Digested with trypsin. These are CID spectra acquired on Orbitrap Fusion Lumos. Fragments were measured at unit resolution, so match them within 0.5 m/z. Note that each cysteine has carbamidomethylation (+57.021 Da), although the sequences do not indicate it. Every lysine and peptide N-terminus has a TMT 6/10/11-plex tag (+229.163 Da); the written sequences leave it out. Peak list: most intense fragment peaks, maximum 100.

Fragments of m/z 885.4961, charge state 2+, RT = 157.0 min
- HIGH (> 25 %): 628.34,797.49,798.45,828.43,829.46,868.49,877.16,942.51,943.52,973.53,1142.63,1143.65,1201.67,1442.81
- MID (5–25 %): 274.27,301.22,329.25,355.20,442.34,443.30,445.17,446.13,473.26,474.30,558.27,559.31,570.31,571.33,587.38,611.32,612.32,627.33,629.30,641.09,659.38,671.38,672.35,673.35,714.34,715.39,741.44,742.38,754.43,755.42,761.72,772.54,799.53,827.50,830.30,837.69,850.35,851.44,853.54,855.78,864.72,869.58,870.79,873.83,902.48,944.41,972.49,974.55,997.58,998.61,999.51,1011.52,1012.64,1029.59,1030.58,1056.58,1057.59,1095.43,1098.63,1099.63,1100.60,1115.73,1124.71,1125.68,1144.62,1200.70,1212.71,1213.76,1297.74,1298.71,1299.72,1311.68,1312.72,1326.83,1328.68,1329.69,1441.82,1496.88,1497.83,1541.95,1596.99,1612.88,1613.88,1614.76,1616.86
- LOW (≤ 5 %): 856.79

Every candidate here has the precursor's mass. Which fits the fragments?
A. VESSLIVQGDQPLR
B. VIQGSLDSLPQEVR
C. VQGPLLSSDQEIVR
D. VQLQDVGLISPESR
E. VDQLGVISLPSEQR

Result: B, VIQGSLDSLPQEVR. The counts of b and y ions that match are 6 for A, 20 for B, 8 for C, 4 for D and 4 for E.

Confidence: 99%
Fragment annotation:
mz,ion
274.27,y2+
628.34,y5+
741.44,y6+
828.43,y7+
943.52,y8+
1056.58,y9+
1143.65,y10+
1200.70,y11+
1328.68,y12+
1441.82,y13+
329.25,b1+
442.34,b2+
570.31,b3+
627.33,b4+
714.34,b5+
827.50,b6+
942.51,b7+
1029.59,b8+
1142.63,b9+
1496.88,b12+
611.32,y5-NH3+
1311.68,y12-NH3+
1011.52,b8-H2O+
1124.71,b9-H2O+
1125.68,b9-NH3+
301.22,a1+
443.30,b2+ iso1
571.33,b3+ iso1
629.30,y5+ iso1
944.41,y8+ iso1
1144.62,y10+ iso1
1312.72,y12-NH3+ iso1